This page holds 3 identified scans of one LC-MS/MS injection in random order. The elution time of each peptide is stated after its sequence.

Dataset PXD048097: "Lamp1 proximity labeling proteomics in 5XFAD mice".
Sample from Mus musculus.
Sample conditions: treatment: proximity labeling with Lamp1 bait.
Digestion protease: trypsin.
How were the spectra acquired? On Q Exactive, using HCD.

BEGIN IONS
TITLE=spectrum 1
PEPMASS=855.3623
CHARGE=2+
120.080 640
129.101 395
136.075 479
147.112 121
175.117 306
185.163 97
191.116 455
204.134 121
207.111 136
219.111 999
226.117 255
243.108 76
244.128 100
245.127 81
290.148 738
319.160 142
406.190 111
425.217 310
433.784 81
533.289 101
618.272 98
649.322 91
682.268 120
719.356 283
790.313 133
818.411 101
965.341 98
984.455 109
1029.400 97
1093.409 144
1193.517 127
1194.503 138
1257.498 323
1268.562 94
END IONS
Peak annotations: immonium F = 120.080, y1-H2O+ = 129.101, immonium Y = 136.075, y1+ = 147.112, a2+ = 191.116, y2+ = 204.134, b2+ = 219.111, b3+ = 290.148, y3+ = 319.160, y4+ = 406.190, y6-CH4SO+ = 618.272, y6+ = 682.268, y8-CH4SO+ = 790.313, y9-NH3+ = 965.341, y10-NH3+ = 1093.409, y11+ = 1257.498
Plausible peptides:
1. FAAYFQQGDM[Oxidation]ESN[Deamidated]GK 0.99
RT (min): 75.0

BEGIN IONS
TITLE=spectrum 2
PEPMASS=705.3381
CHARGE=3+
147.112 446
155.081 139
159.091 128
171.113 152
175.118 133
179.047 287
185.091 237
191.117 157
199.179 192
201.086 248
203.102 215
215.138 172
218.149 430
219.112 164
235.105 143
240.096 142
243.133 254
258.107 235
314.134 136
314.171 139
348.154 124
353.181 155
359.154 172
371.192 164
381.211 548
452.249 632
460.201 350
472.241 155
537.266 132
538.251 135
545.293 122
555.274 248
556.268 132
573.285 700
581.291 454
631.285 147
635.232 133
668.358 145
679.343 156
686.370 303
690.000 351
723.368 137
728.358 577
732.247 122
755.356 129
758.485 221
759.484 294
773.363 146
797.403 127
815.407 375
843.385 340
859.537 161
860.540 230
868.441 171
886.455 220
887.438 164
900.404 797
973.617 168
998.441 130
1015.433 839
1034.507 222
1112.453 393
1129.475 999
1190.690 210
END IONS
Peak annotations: y1+ = 147.112, int(AV) = 171.113, b2-H2O+ = 185.091, int(EA) = 201.086, b2+ = 203.102, int(IE-CO) = 215.138, y2+ = 218.149, int(AY) = 235.105, int(EQ-H2O) = 240.096, int(IE) = 243.133, int(EQ) = 258.107, b3-H2O+ = 314.134, int(IEA) = 314.171, int(FEA) = 348.154, int(EQL-H2O) = 353.181, int(TEQ) = 359.154, int(EQL) = 371.192, y3+ = 381.211, y4+ = 452.249, b4+ = 460.201, int(TEQL) = 472.241, a5+ = 545.293, b5-H2O+ = 555.274, b5+ = 573.285, y5+ = 581.291, b6-H2O+ = 668.358, b6+ = 686.370, y6+ = 728.358, b7-H2O+ = 797.403, b7+ = 815.407, y7+ = 843.385, b8-H2O+ = 868.441, b8+ = 886.455, y8+ = 900.404, y9+ = 1015.433, y10-NH3+ = 1112.453, y10+ = 1129.475
Plausible peptides:
1. TTEQLIEAVNN[Deamidated]GDFEAYAK 0.99
RT (min): 118.0

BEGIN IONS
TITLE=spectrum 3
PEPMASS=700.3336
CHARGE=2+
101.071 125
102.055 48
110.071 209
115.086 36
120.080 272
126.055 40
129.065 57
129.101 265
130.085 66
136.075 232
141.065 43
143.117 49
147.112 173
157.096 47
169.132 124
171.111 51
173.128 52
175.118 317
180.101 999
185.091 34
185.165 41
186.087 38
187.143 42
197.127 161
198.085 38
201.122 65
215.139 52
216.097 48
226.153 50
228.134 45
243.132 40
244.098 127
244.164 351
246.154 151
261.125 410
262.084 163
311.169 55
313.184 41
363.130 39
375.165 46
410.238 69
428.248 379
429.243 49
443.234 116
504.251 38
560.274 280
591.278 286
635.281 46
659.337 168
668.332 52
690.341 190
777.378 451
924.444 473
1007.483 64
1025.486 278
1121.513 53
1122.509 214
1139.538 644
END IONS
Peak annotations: immonium F = 120.080, y1-H2O+ = 129.101, y1-NH3+ = 130.085, y1+ = 147.112, int(PS-CO) = 157.096, int(PS) = 185.091, b2-CH4SO+ = 197.127, int(NT-H2O) = 198.085, int(NT) = 216.097, y2-H2O+ = 226.153, y2+ = 244.164, b2+ = 261.125, int(M[Oxidation]N) = 262.084, b3-CH4SO+ = 311.169, y3-H2O+ = 313.184, int(M[Oxidation]NT) = 363.130, b3+ = 375.165, y4-H2O+ = 410.238, y4+ = 428.248, y5+ = 591.278, y11-NH3++ = 635.281, precursor-CH4SO++ = 668.332, y6+ = 690.341, y7+ = 777.378, y8+ = 924.444, y9-H2O+ = 1007.483, y9+ = 1025.486, y10-NH3+ = 1122.509, y10+ = 1139.538
Plausible peptides:
1. IM[Oxidation]NTFSVM[Dioxidation]PSPK 0.90
RT (min): 74.1